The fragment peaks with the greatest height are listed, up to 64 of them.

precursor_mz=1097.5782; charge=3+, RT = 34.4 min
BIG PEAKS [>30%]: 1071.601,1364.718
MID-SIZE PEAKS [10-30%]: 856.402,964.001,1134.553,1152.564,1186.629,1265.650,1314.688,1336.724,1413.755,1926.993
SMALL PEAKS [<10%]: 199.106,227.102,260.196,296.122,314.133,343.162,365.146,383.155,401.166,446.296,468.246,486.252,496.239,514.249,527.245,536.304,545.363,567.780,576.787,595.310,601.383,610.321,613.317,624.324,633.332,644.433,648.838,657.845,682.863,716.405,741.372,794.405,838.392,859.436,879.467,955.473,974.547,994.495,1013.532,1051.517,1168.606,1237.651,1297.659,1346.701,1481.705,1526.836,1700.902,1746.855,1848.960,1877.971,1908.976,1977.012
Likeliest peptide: RAIFLDYDGTLVPESSIVQDPSNEVVSVLK
Match probability: 0.99
PTMs: none | Molecular formula: C147H236N36O49 | Precursor mass error: +1.4 ppm | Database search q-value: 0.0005 | Neutral mass: 3289.713 Da
Labelled peaks:
199.106	internal-PE-CO
227.102	internal-PE
260.196	y(2)
296.122	internal-PES-H2O
314.133	internal-PES
343.162	internal-VQD
401.166	internal-PESS
446.296	y(4)
514.249	internal-PESSI
527.245	internal-PSNEV
536.304	y(10)^2
545.363	y(5)
567.780	b(10)-H2O^2
576.787	b(10)^2
601.383	b(5)
613.317	internal-PESSIV
624.324	b(11)-H2O^2
633.332	b(11)^2
644.433	y(6)
648.838	y(12)-H2O^2
657.845	y(12)^2
682.863	b(12)^2
716.405	b(6)
879.467	b(7)
964.001	y(18)^2
974.547	y(9)
994.495	b(8)
1013.532	y(19)^2
1051.517	b(9)
1071.601	y(10)
1134.553	b(10)-H2O
1152.564	b(10)
1168.606	y(11)-H2O
1186.629	y(11)
1237.651	a(11)
1265.650	b(11)
1297.659	y(12)-NH3
1314.688	y(12)
1336.724	a(12)
1346.701	b(12)-H2O
1364.718	b(12)
1413.755	y(13)
1526.836	y(14)
1700.902	y(16)
1746.855	b(16)-H2O
1877.971	b(17)
1908.976	y(18)-H2O
1926.993	y(18)
1977.012	b(18)

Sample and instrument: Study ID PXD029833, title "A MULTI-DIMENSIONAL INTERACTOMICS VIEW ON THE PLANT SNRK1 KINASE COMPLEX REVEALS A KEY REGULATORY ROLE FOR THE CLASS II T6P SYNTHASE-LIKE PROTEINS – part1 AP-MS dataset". The sample was prepared from Arabidopsis thaliana. The digestion used trypsin.